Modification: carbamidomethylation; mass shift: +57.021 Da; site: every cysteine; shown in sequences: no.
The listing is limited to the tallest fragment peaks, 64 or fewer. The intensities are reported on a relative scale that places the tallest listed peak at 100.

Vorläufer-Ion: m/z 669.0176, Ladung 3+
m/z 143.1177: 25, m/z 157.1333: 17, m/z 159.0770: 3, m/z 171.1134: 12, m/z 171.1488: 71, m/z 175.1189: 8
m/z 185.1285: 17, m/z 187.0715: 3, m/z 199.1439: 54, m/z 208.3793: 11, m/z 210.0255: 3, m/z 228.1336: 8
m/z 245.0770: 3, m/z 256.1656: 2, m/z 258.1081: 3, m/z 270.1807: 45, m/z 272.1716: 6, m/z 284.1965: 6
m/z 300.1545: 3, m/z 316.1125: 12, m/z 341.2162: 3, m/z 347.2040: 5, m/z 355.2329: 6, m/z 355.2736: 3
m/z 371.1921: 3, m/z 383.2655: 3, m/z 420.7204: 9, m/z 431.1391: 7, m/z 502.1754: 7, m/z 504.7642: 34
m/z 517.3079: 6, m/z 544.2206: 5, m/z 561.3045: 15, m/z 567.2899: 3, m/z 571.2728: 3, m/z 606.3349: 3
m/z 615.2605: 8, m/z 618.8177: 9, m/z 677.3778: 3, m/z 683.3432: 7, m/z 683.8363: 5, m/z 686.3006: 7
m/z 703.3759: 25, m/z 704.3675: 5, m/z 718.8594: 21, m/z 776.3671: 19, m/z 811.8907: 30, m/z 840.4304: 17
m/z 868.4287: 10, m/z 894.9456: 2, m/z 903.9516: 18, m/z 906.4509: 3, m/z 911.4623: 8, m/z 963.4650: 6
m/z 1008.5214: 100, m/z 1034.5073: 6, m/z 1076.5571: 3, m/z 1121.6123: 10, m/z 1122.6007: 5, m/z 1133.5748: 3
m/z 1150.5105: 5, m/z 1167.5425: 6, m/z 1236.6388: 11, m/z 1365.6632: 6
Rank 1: VVALADAEDLPAHGEAVTAR (prob. 99%)
Formula: C86H141N25O30
Calculated monoisotopic mass: 2004.0276 Da
Precursor error: +1.7 ppm
Share of listed intensity explained: 85%
Cleavages seen: 15 of 19
Protein's organism: Amycolatopsis mediterranei
Stretches of unproven order: G14-E15, A16-V17, T18-A19
Matched peaks: 175.12: y1; 347.20: y3; 517.31: y5; 703.38: y7; 840.43: y8; 420.72: y8²⁺; 911.46: y9; 1008.52: y10; 504.76: y10²⁺; 1121.61: y11; 561.30: y11²⁺; 1236.64: y12; 618.82: y12²⁺; 1365.66: y13; 683.34: y13²⁺; 718.86: y14²⁺; 776.37: y15²⁺; 811.89: y16²⁺; 868.43: y17²⁺; 903.95: y18²⁺; 199.14: b2; 270.18: b3; 383.27: b4; 894.95: y18-H2O²⁺; 1076.56: b11-H2O; 171.15: a2; 143.12: int VA-CO; 157.13: int AL-CO; 159.08: int AD-CO; 171.11: int VA; 185.13: int AL; 187.07: int AD; 245.08: int ED; 256.17: int ALA; 258.11: int ADA; 284.20: int VAL; 300.15: int LAD; 316.11: int DAE; 355.23: int VALA; 371.19: int ALAD; 431.14: int DAED

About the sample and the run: Organism(s): Amycolatopsis mediterranei S699. Conditions of this sample: material: cells. Proteins were digested with trypsin. The instrument was Q Exactive.